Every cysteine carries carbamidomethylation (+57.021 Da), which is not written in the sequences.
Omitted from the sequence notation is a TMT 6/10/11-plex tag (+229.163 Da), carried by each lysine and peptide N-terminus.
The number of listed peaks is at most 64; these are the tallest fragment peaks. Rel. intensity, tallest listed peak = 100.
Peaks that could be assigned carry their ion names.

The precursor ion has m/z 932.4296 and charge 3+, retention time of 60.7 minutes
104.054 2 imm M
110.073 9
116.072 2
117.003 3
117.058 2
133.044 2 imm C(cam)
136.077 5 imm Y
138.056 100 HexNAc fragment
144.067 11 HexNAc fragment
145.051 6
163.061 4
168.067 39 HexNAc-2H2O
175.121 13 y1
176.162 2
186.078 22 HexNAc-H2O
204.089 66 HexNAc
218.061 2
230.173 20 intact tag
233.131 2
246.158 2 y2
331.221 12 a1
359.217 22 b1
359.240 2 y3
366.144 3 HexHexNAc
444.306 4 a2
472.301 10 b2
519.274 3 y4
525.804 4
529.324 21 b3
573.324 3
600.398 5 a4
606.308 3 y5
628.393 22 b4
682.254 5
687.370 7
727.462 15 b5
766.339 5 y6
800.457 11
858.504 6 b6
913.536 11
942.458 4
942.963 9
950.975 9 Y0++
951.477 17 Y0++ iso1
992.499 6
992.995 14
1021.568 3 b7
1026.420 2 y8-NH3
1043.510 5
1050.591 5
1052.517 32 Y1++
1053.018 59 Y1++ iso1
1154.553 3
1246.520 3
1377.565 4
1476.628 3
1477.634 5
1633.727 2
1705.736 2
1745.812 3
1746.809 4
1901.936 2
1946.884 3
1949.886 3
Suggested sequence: ELGVVMYNCSCLAR with an N-glycan of about 892 Da, composition not settled, taking the precursor as the M+2 isotope peak
Conf.: probable, 90%
Observed mass: 2794.267 Da

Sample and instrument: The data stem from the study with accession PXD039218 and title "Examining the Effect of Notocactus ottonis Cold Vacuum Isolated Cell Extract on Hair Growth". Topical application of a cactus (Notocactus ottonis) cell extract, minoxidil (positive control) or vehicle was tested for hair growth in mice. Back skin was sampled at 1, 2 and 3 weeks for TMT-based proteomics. The sample: organism: Mus musculus; material: skin; treatment: vehicle (propylene glycol, ethanol, water); time: 1 week; fraction: 4. Proteins were proteolysed with trypsin. Fragmentation by HCD; spectra measured on Q Exactive.